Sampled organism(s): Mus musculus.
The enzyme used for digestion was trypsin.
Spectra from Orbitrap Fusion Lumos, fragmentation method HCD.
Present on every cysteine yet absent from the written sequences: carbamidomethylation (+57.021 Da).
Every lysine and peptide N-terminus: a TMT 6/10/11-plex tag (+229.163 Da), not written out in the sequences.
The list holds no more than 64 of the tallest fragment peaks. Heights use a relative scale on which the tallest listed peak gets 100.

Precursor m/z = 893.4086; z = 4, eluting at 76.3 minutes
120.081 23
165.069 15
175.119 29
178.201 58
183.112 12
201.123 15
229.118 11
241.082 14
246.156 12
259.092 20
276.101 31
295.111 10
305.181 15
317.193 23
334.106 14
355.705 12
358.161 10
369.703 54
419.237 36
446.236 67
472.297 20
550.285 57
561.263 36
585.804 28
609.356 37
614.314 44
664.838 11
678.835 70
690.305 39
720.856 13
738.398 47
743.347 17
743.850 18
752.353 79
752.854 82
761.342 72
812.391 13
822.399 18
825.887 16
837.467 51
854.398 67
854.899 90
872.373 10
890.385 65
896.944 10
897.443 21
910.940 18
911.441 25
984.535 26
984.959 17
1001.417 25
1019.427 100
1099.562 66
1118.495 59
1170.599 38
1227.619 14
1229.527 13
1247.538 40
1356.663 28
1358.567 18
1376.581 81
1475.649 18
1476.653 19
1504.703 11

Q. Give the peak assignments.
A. 175.119 -> y1 +R, 246.156 -> y2 +A, 317.193 -> y3 +A, 446.236 -> y4 +E, 561.263 -> y5 +D, 690.305 -> y6 +E, 761.342 -> y7 +A, 890.385 -> y8 +E, 1019.427 -> y9 +E, 1118.495 -> y10 +V, 1247.538 -> y11 +E, 1376.581 -> y12 +E, 1475.649 -> y13 +V, 472.297 -> b2 +LE, 609.356 -> b3 +H, 305.181 -> b3^2, 738.398 -> b4 +E, 369.703 -> b4^2, 837.467 -> b5 +V, 419.237 -> b5^2, 984.535 -> b6 +F, 1099.562 -> b7 +D, 550.285 -> b7^2, 1170.599 -> b8 +A, 585.804 -> b8^2, 1227.619 -> b9 +G, 614.314 -> b9^2, 1356.663 -> b10 +E, 678.835 -> b10^2, 752.353 -> b11^2 +M(+15.99), 825.887 -> b12^2 +F, 854.398 -> b13^2 +G, 910.940 -> b14^2 +I, 872.373 -> y8-H2O, 1001.417 -> y9-H2O, 1229.527 -> y11-H2O, 1358.567 -> y12-H2O, 743.347 -> b11-H2O^2, 201.123 -> internal EV-CO, 229.118 -> internal EV, 241.082 -> internal EE-H2O, 259.092 -> internal EE, 276.101 -> internal M(+15.99)Q, 295.111 -> internal M(+15.99)F, 334.106 -> internal GEM(+15.99), 358.161 -> internal VEE, 120.081 -> imm. F, 743.850 -> b11-H2O^2 13C, 752.854 -> b11^2 13C, 854.899 -> b13^2 13C, 911.441 -> b14^2 13C, 1476.653 -> y13 13C

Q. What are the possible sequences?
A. LEHEVFDAGEM(+15.99)FGIM(+15.99)QVEEVEEAEDEAAR - 0.99

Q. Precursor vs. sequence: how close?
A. theoretical_mz=893.4077; error=+1.0 ppm.

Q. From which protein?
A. Tubulin--tyrosine ligase-like protein 12 (Ttll12, Q3UDE2), residues 51 to 79.

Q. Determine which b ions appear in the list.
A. b2, b3, b4, b5, b6, b7, b8, b9, b10, b11, b12, b13 and b14.

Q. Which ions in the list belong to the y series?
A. y1, y2, y3, y4, y5, y6, y7, y8, y9, y10, y11, y12 and y13.